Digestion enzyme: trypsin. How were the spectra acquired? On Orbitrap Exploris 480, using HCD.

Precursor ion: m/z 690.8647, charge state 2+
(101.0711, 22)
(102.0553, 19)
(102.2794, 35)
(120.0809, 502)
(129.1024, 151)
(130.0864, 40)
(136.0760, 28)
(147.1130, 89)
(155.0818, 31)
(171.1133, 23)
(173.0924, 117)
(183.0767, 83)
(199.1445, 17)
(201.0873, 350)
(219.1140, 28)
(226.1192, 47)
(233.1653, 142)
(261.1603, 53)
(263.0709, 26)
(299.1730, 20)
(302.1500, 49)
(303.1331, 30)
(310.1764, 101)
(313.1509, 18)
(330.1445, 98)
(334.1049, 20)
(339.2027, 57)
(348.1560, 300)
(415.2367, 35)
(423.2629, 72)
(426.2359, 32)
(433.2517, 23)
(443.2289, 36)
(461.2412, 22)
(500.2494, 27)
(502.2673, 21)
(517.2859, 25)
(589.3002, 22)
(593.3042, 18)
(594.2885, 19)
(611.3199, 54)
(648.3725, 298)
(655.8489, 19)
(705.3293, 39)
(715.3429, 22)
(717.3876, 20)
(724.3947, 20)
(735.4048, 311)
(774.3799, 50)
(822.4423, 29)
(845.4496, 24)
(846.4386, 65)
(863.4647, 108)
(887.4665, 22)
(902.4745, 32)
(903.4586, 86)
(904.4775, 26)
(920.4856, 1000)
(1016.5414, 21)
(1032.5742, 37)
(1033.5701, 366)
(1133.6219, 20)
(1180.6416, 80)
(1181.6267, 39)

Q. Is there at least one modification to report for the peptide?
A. None to report.

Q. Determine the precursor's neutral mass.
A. Evaluating 2 × (m/z − 1.00728) gives 1379.715 Da.

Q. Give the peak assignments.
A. {"147.11": "y1", "310.18": "y2", "423.26": "y3", "648.37": "y5", "735.40": "y6", "863.46": "y7", "920.49": "y8", "1033.57": "y9", "517.29": "y9^2", "1180.64": "y10", "201.09": "b2", "348.16": "b3", "461.24": "b4", "129.10": "y1-H2O", "130.09": "y1-NH3", "717.39": "y6-H2O", "845.45": "y7-H2O", "846.44": "y7-NH3", "902.47": "y8-H2O", "903.46": "y8-NH3", "1016.54": "y9-NH3", "183.08": "b2-H2O", "330.14": "b3-H2O", "443.23": "b4-H2O", "500.25": "b5-H2O", "715.34": "b7-H2O", "102.06": "a1", "173.09": "a2", "171.11": "internal-LG", "219.11": "internal-AF", "226.12": "internal-PQ", "233.17": "internal-FL-CO", "261.16": "internal-FL", "299.17": "internal-LGQ", "313.15": "internal-QSP", "339.20": "internal-PQL", "426.24": "internal-SPQL", "502.27": "internal-PQLY", "101.07": "Imm-Q", "120.08": "Imm-F", "136.08": "Imm-Y"}

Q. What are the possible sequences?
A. EAFLGQSPQLYK
P(correct): 0.99
Apparently also in the isolation window: M(ox)DAFDVIKTPIVSEKTMK [z=3] - b2 263.07, b3 334.10, y7 822.44, y9 1032.57, y10 1133.62